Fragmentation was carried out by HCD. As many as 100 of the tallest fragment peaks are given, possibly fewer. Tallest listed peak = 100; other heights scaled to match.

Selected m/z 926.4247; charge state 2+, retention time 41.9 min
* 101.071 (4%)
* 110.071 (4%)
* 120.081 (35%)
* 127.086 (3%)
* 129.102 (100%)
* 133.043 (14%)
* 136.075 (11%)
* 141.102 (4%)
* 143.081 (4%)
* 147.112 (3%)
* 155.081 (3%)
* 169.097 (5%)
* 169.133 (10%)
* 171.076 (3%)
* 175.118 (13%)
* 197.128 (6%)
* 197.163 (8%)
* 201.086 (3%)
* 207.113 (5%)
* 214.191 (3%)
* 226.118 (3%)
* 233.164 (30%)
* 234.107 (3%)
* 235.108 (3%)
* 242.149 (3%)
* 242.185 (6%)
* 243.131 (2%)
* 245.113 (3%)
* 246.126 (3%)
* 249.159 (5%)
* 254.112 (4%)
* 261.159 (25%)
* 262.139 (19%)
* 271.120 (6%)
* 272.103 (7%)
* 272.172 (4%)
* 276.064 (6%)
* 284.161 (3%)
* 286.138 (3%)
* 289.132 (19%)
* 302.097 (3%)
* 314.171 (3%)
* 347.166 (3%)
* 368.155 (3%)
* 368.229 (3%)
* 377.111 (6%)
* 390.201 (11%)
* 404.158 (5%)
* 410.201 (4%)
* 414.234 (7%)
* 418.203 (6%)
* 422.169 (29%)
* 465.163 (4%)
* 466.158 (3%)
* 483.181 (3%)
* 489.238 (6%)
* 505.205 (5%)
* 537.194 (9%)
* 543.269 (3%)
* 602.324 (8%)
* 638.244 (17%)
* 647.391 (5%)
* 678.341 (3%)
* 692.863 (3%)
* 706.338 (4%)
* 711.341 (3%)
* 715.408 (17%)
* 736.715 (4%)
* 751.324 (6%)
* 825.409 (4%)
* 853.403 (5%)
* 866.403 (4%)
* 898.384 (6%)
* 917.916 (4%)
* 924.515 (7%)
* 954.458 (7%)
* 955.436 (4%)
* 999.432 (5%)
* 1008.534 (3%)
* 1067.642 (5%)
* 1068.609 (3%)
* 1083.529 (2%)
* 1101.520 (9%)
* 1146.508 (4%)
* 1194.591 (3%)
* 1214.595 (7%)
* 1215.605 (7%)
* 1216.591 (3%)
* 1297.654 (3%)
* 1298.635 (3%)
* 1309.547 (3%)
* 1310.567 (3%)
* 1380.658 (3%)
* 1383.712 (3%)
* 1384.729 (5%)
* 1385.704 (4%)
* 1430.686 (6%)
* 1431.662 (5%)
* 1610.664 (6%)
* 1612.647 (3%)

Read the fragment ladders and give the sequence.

The uncharged mass of the precursor at m/z 926.4247 (2+) is 1850.835 Da.

y series, read from the C-terminus, starting from water plus a proton (19.018):
y2 262.139: +243.121 = a gap that could be D + K, or R + S
y3 422.169: +160.030 = C(+57.02)
y4 537.194: +115.025 = D
y5 638.244: +101.050 = T
y6 751.324: +113.080 = L/I
y7 898.384: +147.060 = F
y8 999.432: +101.048 = T
y9 1146.508: +147.076 = F
y(n) 1610.664: +464.156 = a gap that this step does not resolve
From the final y ion to the full peptide (MH+): 241.18 = a gap that could be K + L/I

Series: b; read from: N-terminus; start: a proton (1.007):
b2 242.185: +241.178 = a gap that could be K + L/I
b4 414.234: +172.049 = a gap that could be D + G
b5 543.269: +129.035 = E
b6 706.338: +163.069 = Y
b7 853.403: +147.065 = F
b8 954.458: +101.055 = T
b9 1101.520: +147.062 = F
b10 1214.595: +113.075 = L/I
b12 1430.686: +216.091 = a gap that could be D + T, or E + S
MH+ less water exceeds the last b ion by 403.15, corresponding to a gap that this step does not resolve

Partial sequence: <gap 241.178><gap 172.049>EYFTFLTDC[+57.0215]<gap 243.121>. Each L may be isoleucine.

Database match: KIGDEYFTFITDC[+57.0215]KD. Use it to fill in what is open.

Gap 241.178 -> KI (241.179)
Gap 172.049 -> GD (172.048)
Gap 243.121 -> KD (243.122)
Its calculated mass is 1850.840 Da, and the precursor gives 1850.835.

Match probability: 0.99
Peak annotations: Imm-F (120.081), Imm-C(cam) (133.043), Imm-Y (136.075), a2 (214.191), b2 (242.185), y2-NH3 (245.113), y2 (262.139), internal-IGD (286.138), internal-GDE (302.097), internal-TDC[+57.0215] (377.111), y3-H2O (404.158), b4 (414.234), b7-H2O++ (418.203), y3 (422.169), internal-GDEY (465.163), internal-TDC[+57.0215]K (505.205), y4 (537.194), b5 (543.269), y5 (638.244), a6 (678.341), b6 (706.338), y6 (751.324), a7 (825.409), b7 (853.403), y7 (898.384), prec-NH3++ (917.916), b8 (954.458), y8 (999.432), b9 (1101.520), y9 (1146.508), b10 (1214.595), b10 13C (1215.605), b11-H2O (1297.654), b11-NH3 (1298.635), b12 (1430.686), y13 (1610.664)